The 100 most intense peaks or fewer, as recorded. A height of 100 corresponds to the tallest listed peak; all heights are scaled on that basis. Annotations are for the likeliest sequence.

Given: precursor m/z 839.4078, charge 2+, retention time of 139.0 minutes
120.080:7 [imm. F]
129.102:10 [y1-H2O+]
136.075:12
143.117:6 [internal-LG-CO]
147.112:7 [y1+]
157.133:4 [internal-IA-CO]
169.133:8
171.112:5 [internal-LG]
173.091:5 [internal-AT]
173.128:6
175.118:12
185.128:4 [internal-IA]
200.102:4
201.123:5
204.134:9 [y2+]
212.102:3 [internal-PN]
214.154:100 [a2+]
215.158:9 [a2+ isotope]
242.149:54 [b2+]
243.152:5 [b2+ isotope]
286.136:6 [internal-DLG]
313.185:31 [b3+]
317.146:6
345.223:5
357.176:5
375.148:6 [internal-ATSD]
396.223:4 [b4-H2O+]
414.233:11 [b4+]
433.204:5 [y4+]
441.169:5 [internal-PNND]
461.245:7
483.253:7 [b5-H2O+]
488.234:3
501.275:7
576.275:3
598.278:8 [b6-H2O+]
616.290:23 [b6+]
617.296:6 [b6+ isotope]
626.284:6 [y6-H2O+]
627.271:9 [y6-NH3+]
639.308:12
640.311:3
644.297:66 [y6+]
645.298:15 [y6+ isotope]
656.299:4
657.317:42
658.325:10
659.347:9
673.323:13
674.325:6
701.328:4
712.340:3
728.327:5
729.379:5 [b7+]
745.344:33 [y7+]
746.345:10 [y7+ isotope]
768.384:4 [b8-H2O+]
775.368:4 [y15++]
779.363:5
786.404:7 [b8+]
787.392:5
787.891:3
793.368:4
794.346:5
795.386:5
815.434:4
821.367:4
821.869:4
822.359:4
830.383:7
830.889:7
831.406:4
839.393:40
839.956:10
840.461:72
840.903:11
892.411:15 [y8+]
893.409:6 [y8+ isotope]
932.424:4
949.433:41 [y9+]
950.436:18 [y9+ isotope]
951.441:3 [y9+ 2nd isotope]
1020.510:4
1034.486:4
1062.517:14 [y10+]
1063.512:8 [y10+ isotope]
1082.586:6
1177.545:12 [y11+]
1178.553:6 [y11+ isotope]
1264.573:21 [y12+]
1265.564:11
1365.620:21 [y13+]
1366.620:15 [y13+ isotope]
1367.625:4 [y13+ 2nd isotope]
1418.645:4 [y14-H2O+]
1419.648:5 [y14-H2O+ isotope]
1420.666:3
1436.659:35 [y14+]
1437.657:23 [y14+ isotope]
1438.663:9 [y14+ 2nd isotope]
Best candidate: (+57.02)-AIATSDLGFTPNNDGK, probability 0.70
Measured neutral mass: 1676.801 Da

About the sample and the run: Peptides were generated by digestion with trypsin. MS instrument: Q Exactive | fragmentation: HCD.